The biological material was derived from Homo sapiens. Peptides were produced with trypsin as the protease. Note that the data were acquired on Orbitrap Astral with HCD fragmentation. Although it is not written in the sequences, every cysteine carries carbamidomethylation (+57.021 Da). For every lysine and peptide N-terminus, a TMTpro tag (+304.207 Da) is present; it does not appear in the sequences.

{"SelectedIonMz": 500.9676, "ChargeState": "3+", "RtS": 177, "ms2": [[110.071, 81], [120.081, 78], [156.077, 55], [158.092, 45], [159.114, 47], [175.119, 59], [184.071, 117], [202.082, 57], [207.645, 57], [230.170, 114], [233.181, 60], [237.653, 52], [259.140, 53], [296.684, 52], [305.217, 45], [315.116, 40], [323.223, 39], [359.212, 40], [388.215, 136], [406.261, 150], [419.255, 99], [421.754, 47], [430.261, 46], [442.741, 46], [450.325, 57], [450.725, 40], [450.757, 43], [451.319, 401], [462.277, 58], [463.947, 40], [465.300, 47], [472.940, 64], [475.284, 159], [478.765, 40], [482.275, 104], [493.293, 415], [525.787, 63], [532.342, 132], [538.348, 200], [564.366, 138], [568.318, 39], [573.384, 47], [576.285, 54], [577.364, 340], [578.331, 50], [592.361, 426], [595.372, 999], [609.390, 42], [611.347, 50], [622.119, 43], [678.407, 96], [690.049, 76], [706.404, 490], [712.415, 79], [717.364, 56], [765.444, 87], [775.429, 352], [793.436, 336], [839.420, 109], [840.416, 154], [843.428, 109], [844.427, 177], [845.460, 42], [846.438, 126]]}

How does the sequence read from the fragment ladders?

With a charge of 3+, the precursor at m/z 500.9676 amounts to 1499.881 Da as a neutral molecule.

y series, read from the C-terminus, starting from water plus a proton (19.018):
y1 451.319: +432.301 = K(+304.21)
y2 538.348: +87.029 = S
y3 595.372: +57.024 = G
Beyond the last y ion, up to the whole peptide (MH+): 905.52 = a gap that this step does not resolve

Beginning at a proton (1.007), read the b ions from the N-terminus:
b1 406.261: +405.254 = T with the terminal +304.21
b2 493.293: +87.032 = S
b3 592.361: +99.068 = V
b4 706.404: +114.043 = N
b5 793.436: +87.032 = S

Across the two ladders, b 793.436 to the complement of y 595.372: 113.09 = L/I

Peptide: TSVNSLGSK | calculated mass: 1499.880 Da. The ladders do not distinguish L from I.

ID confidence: 0.99
Ion assignments:
184.07  NS-H2O internal
202.08  NS internal
406.26  b1
451.32  y1
465.30  a2
475.28  b2-H2O
493.29  b2
538.35  y2
564.37  a3
577.36  y3-H2O
592.36  b3
595.37  y3
678.41  a4
706.40  b4
765.44  a5
775.43  b5-H2O
793.44  b5